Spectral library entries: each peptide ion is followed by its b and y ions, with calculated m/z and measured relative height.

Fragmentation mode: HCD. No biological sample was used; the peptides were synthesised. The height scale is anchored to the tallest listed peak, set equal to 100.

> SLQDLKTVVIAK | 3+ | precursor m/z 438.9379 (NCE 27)
147.113 26 y1
201.123 32 b2
218.150 15 y2
329.182 5 b3
331.234 10 y3
379.760 6 y7²⁺
430.302 15 y4
436.302 15 y8²⁺
444.209 5 b4
493.816 22 y9²⁺
529.371 7 y5
549.332 100 b10²⁺
557.845 95 y10²⁺
614.387 18 y11²⁺
630.419 26 y6
685.388 10 b6
758.513 7 y7
786.436 4 b7
871.598 5 y8

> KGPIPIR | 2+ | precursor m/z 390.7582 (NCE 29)
175.119 10 y1
186.124 4 b2
298.200 7 y5²⁺
385.256 41 y3
396.261 3 b4
498.340 5 y4
595.393 35 y5
606.397 1 b6
652.414 100 y6

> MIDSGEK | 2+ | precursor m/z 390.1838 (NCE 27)
147.113 15 y1
245.132 9 b2
276.155 5 y2
324.664 3 y6²⁺
333.177 18 y3
420.209 35 y4
535.236 100 y5
648.320 67 y6

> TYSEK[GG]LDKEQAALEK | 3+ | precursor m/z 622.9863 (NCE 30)
147.113 8 y1
265.118 15 b2
276.155 7 y2
352.150 2 b3
389.239 5 y3
458.759 4 y8²⁺
460.277 4 y4
516.272 3 y9²⁺
531.314 5 y5
572.814 4 y10²⁺
659.372 4 y6
693.883 14 y11²⁺
758.404 8 y12²⁺
788.415 6 y7
801.920 100 y13²⁺
883.452 9 y14²⁺
916.510 3 y8
1031.537 4 y9
1144.621 3 y10

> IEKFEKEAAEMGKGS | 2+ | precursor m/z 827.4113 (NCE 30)
243.134 29 b2
291.166 39 y3
348.188 57 y4
371.229 20 b3
479.228 41 y5
518.297 32 b4
588.301 12 b10²⁺
608.271 21 y6
642.300 9 y12²⁺
647.340 25 b5
653.821 24 b11²⁺
679.308 25 y7
682.332 16 b12²⁺
706.348 100 y13²⁺
746.379 74 b13²⁺
750.345 22 y8
770.869 41 y14²⁺
774.890 61 b14²⁺
879.388 24 y9
904.477 13 b7
975.515 17 b8
1007.483 28 y10
1046.552 24 b9
1136.525 33 y11
1175.594 34 b10
1283.594 42 y12
1306.635 32 b11
1363.656 25 b12
1411.689 13 y13

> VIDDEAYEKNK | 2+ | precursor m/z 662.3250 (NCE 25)
147.113 7 y1
213.160 49 b2
261.156 14 y2
328.187 15 b3
389.251 15 y3
441.222 2 y7²⁺
443.214 12 b4
498.735 11 y8²⁺
518.293 11 y4
556.249 57 y9²⁺
572.256 7 b5
612.791 50 y10²⁺
643.293 7 b6
681.357 20 y5
752.394 22 y6
806.357 3 b7
881.436 17 y7
935.399 4 b8
996.463 18 y8
1063.494 2 b9
1111.490 100 y9
1177.537 5 b10
1224.574 6 y10

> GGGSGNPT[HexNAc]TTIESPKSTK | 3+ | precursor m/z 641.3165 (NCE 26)
115.050 11 b2
147.113 12 y1
172.072 13 b3
259.104 52 b4
316.125 19 b5
335.193 21 y3
430.168 98 b6
546.301 19 y10²⁺
560.340 80 y5
647.372 78 y6
746.891 100 y12²⁺
776.415 87 y7
832.423 34 y14²⁺
889.499 53 y8
990.547 73 y9
1091.594 47 y10

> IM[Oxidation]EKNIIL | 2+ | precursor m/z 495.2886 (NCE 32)
132.102 24 y1
245.186 15 y2
261.127 16 b2
316.657 5 b5²⁺
373.199 13 b6²⁺
390.169 10 b3
429.741 2 b7²⁺
518.264 14 b4
600.408 2 y5
632.307 59 b5
729.451 3 y6
745.391 100 b6
858.475 6 b7
876.486 5 y7